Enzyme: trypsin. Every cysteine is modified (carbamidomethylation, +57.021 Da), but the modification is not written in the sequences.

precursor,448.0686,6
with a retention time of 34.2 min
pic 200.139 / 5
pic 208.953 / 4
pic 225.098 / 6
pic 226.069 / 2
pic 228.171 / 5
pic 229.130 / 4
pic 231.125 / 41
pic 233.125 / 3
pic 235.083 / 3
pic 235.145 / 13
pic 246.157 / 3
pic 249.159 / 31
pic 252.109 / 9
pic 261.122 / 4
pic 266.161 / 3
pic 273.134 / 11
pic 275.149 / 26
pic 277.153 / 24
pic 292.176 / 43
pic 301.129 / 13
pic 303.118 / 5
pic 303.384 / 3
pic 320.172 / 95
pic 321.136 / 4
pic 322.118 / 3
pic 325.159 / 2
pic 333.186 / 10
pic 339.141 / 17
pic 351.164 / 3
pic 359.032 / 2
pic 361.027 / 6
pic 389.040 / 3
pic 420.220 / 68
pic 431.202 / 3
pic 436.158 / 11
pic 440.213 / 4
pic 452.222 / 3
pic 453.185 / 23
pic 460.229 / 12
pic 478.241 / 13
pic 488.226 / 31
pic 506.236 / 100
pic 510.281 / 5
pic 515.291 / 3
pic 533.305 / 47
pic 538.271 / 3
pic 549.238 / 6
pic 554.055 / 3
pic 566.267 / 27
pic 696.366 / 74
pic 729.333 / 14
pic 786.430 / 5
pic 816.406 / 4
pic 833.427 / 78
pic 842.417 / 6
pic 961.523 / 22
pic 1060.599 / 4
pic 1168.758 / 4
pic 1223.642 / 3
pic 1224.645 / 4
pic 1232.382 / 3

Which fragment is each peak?
ion	m/z
y2 +AR	246.157
y3 +S	333.186
y4 +S	420.220
y5 +L	533.305
y6 +Y	696.366
y7 +H	833.427
y8 +K	961.523
y9 +V	1060.599
b2 +RY	320.172
b4 +EG	506.236
y2-NH3	229.130
y5-H2O	515.291
y7-NH3	816.406
b3-H2O	431.202
b4-H2O	488.226
a2	292.176
a4	478.241
int(SH)	225.098
int(VK)	228.171
int(LY-CO)	249.159
int(HN)	252.109
int(KH)	266.161
int(HY-CO)	273.134
int(LY)	277.153
int(HY)	301.129
int(NSH)	339.141
int(INSH)	452.222
int(NSHN)	453.185

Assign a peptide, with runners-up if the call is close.
1) RYEGINSHNLYLYVKHYLSSAR (0.99)

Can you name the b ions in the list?
b2 and b4.

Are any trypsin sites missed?
2 altogether: after R1 and K15.